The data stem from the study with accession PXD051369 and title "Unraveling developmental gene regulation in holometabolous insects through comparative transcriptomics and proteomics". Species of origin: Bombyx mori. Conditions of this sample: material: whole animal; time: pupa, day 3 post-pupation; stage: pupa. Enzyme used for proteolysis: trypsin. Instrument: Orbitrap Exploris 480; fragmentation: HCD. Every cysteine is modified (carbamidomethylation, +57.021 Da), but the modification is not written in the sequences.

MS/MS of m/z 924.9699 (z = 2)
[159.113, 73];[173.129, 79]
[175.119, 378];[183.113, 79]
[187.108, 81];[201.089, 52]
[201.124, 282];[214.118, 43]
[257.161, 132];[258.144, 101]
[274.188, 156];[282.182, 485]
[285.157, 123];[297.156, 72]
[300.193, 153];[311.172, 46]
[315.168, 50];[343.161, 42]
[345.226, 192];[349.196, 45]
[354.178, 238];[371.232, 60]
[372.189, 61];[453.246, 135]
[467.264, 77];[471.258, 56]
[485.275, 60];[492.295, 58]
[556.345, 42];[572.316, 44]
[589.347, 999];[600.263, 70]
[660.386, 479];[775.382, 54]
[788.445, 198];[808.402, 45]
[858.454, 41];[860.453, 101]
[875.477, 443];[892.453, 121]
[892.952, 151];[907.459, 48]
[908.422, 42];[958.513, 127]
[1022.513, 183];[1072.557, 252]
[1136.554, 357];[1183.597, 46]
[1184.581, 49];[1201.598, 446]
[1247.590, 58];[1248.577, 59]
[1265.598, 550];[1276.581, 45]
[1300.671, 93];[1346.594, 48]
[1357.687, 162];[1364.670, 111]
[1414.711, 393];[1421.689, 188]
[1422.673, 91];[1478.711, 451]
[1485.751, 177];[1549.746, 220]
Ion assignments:
- 159.113: int. SV-28
- 173.129: a2
- 175.119: y1
- 183.113: b2-18
- 187.108: int. SV
- 201.124: b2
- 214.118: int. GGV
- 257.161: y2-17
- 258.144: int. SVA
- 274.188: y2
- 282.182: b3-18
- 285.157: int. VAGG
- 297.156: int. QAP
- 300.193: b3
- 315.168: int. SVAG
- 343.161: int. VEN
- 345.226: y3
- 371.232: b4
- 467.264: b6-18
- 485.275: b6
- 492.295: y4
- 572.316: y5-17
- 589.347: y5
- 660.386: y6
- 775.382: y15^2
- 788.445: y7
- 858.454: y8-17
- 875.477: y8
- 958.513: y9-64
- 1022.513: y9
- 1072.557: y10-64
- 1136.554: y10
- 1201.598: y11-64
- 1247.590: y11-18
- 1248.577: y11-17
- 1265.598: y11
- 1300.671: y12-64
- 1357.687: y13-64
- 1364.670: y12
- 1414.711: y14-64
- 1421.689: y13
- 1478.711: y14
- 1485.751: y15-64
- 1549.746: y15
Suggested sequence: ISVAGGVENM(+15.99)SQAPFAVR
Probability correct: 0.99
Elemental formula: C79H129N23O26S
Precursor error: +2.8 ppm
Intensity explained: 85%
From protein: Putative acetyl transferase (Bmat1, C6L8Q2)
Residues: 115-132
Species: Bombyx mori
Precursor neutral mass: 1847.925 Da